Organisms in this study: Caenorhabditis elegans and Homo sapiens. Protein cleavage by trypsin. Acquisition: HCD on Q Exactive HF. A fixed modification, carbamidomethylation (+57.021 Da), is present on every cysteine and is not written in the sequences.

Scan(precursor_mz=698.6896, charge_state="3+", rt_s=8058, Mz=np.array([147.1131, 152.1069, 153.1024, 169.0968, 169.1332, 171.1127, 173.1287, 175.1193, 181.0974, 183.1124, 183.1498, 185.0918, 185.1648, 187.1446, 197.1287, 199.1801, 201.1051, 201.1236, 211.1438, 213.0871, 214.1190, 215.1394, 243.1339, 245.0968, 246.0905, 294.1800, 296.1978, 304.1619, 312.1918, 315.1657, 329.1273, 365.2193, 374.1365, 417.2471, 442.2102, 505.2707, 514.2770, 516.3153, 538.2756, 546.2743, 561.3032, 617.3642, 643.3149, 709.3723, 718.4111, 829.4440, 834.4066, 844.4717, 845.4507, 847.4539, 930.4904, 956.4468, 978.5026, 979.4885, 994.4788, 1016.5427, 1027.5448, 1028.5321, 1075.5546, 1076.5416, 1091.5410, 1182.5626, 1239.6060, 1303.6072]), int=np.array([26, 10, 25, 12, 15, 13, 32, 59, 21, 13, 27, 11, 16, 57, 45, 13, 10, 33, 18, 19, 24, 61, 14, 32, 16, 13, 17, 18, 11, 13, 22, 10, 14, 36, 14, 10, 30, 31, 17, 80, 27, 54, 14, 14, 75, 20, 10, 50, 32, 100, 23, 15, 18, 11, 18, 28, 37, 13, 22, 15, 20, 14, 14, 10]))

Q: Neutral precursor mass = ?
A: Neutral mass: 2093.047 Da; formula: (m/z − 1.00728) × 3.

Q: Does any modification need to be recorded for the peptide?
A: Yes, as follows: oxidation on M11.

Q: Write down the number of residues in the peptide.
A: Peptide length = 18 residues.

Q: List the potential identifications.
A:
1) LTVNMTIETPM[+15.9949]ETTVLER: high, 90%
2) LTVNM[+15.9949]TIETPMETTVLER: very low, 5%

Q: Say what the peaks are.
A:
internal TV-CO	173.1287
y1+	175.1193
internal TV-H2O	183.1124
a2+	187.1446
b2-H2O+	197.1287
internal TV	201.1236
internal VN	214.1190
b2+	215.1394
internal IE	243.1339
internal PM[+15.9949]	245.0968
internal NM	246.0905
b3-H2O+	296.1978
y2+	304.1619
internal TVN	315.1657
internal PM[+15.9949]E	374.1365
y3+	417.2471
y9-CH4SO++	514.2770
y4+	516.3153
y9++	546.2743
y5+	617.3642
b6-NH3+	643.3149
y6+	718.4111
y7-H2O+	829.4440
y7+	847.4539
y8-CH4SO+	930.4904
y9-CH4SO+	1027.5448
y9+	1091.5410

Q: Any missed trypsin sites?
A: None present.

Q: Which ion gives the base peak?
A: m/z 847.4539 is assigned as y7+, that is, the last 7 residues (ETTVLER), charge 1+.

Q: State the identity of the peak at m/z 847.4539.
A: m/z 847.4539 is y7+: the last 7 residues (ETTVLER), charge 1+.